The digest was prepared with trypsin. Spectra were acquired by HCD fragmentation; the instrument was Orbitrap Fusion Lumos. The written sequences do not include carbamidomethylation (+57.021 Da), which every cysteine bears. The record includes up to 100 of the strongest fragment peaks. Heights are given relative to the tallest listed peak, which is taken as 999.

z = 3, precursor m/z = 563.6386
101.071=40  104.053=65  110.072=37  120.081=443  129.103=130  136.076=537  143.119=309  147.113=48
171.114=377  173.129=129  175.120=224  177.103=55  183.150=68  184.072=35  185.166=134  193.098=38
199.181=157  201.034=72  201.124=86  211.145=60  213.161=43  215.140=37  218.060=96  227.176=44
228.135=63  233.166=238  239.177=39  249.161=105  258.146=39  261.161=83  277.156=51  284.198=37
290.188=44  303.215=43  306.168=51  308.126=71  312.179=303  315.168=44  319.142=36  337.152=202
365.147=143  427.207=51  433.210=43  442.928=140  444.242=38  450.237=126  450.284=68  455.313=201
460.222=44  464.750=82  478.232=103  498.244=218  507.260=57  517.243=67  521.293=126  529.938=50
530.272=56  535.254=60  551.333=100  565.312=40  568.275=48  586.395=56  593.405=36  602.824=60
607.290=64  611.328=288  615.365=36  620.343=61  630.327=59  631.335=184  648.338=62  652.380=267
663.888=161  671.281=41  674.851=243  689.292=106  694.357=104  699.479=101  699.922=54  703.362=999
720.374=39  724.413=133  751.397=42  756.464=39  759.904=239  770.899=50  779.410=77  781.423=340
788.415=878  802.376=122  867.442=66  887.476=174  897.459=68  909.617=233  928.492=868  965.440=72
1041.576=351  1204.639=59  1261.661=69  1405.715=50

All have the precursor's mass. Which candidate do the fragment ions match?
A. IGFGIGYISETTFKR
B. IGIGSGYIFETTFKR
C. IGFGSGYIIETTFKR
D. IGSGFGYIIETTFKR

B; IGIGSGYIFETTFKR.

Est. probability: 99%
Ions assigned:
175.120,y1
303.215,y2
450.284,y3
551.333,y4
652.380,y5
781.423,y6
928.492,y7
464.750,y7^2
1041.576,y8
521.293,y8^2
1204.639,y9
602.824,y9^2
1261.661,y10
631.335,y10^2
674.851,y11^2
1405.715,y12
703.362,y12^2
759.904,y13^2
788.415,y14^2
171.114,b2
284.198,b3
648.338,b7
694.357,y12-18^2
751.397,y13-17^2
779.410,y14-18^2
630.327,b7-18
143.119,a2
620.343,a7
228.135,int. GIG
233.166,int. IF-28
249.161,int. YI-28
258.146,int. IGS
261.161,int. IF
277.156,int. YI
308.126,int. SGY
315.168,int. GIGS
365.147,int. GSGY
120.081,imm. F
136.076,imm. Y